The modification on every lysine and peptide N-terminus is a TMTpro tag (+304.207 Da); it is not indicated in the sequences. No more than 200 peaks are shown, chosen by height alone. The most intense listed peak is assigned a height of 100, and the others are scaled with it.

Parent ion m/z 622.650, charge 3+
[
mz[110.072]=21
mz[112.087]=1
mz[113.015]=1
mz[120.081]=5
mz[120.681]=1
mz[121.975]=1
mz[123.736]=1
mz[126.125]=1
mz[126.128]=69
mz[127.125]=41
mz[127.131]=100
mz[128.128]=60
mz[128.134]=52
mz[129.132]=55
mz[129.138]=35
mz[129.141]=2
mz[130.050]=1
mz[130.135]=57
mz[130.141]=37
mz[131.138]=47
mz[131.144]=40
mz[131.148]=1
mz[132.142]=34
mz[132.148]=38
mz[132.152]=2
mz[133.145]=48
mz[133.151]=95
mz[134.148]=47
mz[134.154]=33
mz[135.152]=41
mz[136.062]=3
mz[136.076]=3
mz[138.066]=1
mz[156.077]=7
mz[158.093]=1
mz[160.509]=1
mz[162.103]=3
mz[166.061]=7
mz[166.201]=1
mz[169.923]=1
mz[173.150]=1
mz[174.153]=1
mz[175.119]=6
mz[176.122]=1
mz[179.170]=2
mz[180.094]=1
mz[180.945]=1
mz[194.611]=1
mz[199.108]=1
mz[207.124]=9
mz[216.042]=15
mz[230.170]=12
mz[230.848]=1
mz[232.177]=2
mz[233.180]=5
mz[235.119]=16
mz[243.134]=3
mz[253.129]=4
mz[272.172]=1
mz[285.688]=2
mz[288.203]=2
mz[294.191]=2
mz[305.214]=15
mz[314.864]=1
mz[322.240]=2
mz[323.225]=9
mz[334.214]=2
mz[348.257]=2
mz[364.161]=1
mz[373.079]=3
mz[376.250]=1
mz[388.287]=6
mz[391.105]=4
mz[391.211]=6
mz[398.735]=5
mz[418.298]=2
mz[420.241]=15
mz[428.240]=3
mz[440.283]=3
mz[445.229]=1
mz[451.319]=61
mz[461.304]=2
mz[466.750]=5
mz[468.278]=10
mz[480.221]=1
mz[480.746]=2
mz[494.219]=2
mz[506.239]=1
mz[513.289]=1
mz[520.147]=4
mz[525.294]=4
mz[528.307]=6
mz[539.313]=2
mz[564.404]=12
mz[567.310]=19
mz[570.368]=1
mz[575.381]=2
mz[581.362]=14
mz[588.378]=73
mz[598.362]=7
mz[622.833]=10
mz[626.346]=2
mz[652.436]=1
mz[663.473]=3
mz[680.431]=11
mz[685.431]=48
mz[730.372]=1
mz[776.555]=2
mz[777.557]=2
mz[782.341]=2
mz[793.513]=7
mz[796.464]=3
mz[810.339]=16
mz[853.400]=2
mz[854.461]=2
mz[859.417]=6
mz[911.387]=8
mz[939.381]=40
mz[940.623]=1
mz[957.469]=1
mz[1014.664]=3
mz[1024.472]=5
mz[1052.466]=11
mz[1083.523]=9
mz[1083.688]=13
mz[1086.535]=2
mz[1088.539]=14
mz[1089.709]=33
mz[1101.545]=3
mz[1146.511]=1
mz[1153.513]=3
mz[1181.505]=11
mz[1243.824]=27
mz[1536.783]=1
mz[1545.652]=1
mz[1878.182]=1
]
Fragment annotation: 451.319 [y1], 588.378 [y2], 685.431 [y3], 420.241 [b1], 567.310 [b2], 810.339 [b3], 939.381 [b4], 1052.466 [b5], 1181.505 [b6], 570.368 [y2-H2O], 796.464 [y4-H2O], 398.735 [y4-H2O^2+], 539.313 [a2], 782.341 [a3], 911.387 [a4], 1024.472 [a5], 1153.513 [a6], 207.124 [int(PH-CO)], 235.119 [int(PH)], 243.134 [int(EL)], 364.161 [int(EPH)], 373.079 [int(Y[Phospho]E)], 391.105 [int(FY[Phospho])], 520.147 [int(FY[Phospho]E)], 110.072 [H immonium], 120.081 [F immonium], 136.076 [Y immonium], 216.042 [Y(ph) immonium], 305.214 [whole tag], 126.125 [tag reporter], 126.128 [tag reporter], 127.125 [tag reporter], 127.131 [tag reporter], 128.128 [tag reporter], 128.134 [tag reporter], 129.132 [tag reporter], 129.138 [tag reporter], 129.141 [tag reporter], 130.135 [tag reporter], 130.141 [tag reporter], 131.138 [tag reporter], 131.144 [tag reporter], 131.148 [tag reporter], 132.142 [tag reporter], 132.148 [tag reporter], 132.152 [tag reporter], 133.145 [tag reporter], 133.151 [tag reporter], 134.148 [tag reporter], 134.154 [tag reporter], 135.152 [tag reporter]
Rank 1: DFY[Phospho]ELEPHK
Est. probability: 99%
Other contenders: nothing close
Mods: phosphorylation on Y3 | Elemental formula: C71[13C]14H127N14[15N]4O26P | Calculated mass: 1864.9258 Da | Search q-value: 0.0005

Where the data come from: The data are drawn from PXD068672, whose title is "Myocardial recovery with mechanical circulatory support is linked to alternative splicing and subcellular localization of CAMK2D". Species: Homo sapiens. Sample conditions: material: left ventricular myocardium. The protein sample was treated with trypsin for digestion. The mass spectrometer was Q Exactive HF-X. The peak lists were processed by MaxQuant, which moves fragments of known charge to their 1+ m/z.